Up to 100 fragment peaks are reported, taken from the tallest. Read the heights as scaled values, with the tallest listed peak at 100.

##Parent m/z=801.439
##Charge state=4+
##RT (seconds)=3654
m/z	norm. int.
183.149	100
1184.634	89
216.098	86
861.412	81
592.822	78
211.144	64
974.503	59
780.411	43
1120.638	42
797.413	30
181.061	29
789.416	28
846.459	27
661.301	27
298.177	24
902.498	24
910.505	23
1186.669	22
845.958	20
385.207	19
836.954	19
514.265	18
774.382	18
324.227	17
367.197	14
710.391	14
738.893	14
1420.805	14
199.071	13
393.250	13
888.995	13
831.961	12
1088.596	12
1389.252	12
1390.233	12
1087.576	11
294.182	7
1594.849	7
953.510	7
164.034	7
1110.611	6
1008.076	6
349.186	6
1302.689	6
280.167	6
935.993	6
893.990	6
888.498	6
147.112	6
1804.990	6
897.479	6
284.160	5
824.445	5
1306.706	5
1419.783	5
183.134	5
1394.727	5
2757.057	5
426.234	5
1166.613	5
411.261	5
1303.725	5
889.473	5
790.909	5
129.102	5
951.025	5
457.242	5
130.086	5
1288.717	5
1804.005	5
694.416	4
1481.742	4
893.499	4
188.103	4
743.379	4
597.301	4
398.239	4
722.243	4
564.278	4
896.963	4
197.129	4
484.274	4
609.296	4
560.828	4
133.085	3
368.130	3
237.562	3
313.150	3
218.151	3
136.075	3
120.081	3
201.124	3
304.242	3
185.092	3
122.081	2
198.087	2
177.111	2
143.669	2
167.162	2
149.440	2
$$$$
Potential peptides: {"SQPISSPVILQFGHAETLLPLLSLM[Oxidation]GYFK": "high"}
PTMs: oxidation on M25 | Elemental formula: C150H236N34O41S | Explained intensity: 53% | Taxon: Homo sapiens
Ions assigned:
147.112: y1
294.182: y2
457.242: y3
514.265: y4
661.301: y5
774.382: y6
861.412: y7
974.503: y8
1087.576: y9
1184.634: y10
592.822: y10(2+)
897.479: y24(3+)
1389.252: y25(2+)
216.098: b2
313.150: b3
426.234: b4
896.963: b17(2+)
953.510: b18(2+)
129.102: y1-H2O
130.086: y1-NH3
597.301: y5-CH4SO
710.391: y6-CH4SO
797.413: y7-CH4SO
910.505: y8-CH4SO
1120.638: y10-CH4SO
1166.613: y10-H2O
198.087: b2-H2O
199.071: b2-NH3
188.103: a2
398.239: a4
280.167: internal PIS-H2O
284.160: internal SPV
298.177: internal PIS
324.227: internal LLP
385.207: internal PISS
411.261: internal PLLS
120.081: Imm-F
136.075: Imm-Y

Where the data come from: The sample analysed here came from Homo sapiens. Proteolysis was carried out with trypsin. Fragmentation = HCD.